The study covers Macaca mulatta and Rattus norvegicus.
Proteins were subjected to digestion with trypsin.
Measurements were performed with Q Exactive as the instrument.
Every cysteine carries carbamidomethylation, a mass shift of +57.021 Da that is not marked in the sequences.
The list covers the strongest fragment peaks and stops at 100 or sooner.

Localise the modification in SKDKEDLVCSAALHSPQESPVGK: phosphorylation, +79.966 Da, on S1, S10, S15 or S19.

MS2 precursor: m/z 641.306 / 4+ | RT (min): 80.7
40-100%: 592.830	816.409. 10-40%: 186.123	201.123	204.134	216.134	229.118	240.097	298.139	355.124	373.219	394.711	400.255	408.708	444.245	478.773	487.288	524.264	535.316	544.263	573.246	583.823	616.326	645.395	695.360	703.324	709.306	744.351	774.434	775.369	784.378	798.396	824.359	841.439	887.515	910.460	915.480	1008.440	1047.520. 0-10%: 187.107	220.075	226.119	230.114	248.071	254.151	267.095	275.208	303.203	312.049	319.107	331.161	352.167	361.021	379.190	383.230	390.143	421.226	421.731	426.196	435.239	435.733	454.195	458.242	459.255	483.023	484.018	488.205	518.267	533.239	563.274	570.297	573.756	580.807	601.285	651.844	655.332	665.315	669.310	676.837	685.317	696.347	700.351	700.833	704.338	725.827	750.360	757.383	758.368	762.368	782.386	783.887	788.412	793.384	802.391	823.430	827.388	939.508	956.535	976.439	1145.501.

The site is S15, that is, SKDKEDLVCSAALHS[Phospho]PQESPVGK. The signal assigned to y8++ at 421.226, y5 at 487.288 and y8 at 841.439 is compatible with S15 and not with S19. Looking at y10++ at 573.246, y12++ at 665.315 and y9 at 1008.440, the match is with S15, not with S10. Fits S15, not S1: b7 at 816.409, y15++ at 824.359 and b8 at 915.480.

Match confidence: high, 99%
Peak identities:
186.123 → y2-H2O
187.107 → y2-NH3
201.123 → int. DL-CO
204.134 → y2
216.134 → b2
220.075 → int. CS-CO
226.119 → int. PQ
229.118 → int. DL
230.114 → int. SAA
248.071 → int. CS
254.151 → int. PVG
303.203 → y3
319.107 → int. CSA
331.161 → b3
352.167 → b6++
383.230 → y4-NH3
390.143 → int. CSAA
400.255 → y4
408.708 → b7++
421.226 → y8++
458.242 → b8++
459.255 → b4
487.288 → y5
524.264 → y10-H3PO4++
573.246 → y10++
580.807 → y11-H3PO4++
616.326 → y6
651.844 → y13-H3PO4++
665.315 → y12++
685.317 → b6-H2O
695.360 → y14-H3PO4++
700.351 → b13-H2O++
700.833 → y13++
703.324 → b6
744.351 → y14++
775.369 → y15-H3PO4++
788.412 → a7
798.396 → b7-H2O
816.409 → b7
823.430 → y8-H2O
824.359 → y15++
841.439 → y8
910.460 → y9-H3PO4
915.480 → b8
1008.440 → y9
1047.520 → y10-H3PO4
1145.501 → y10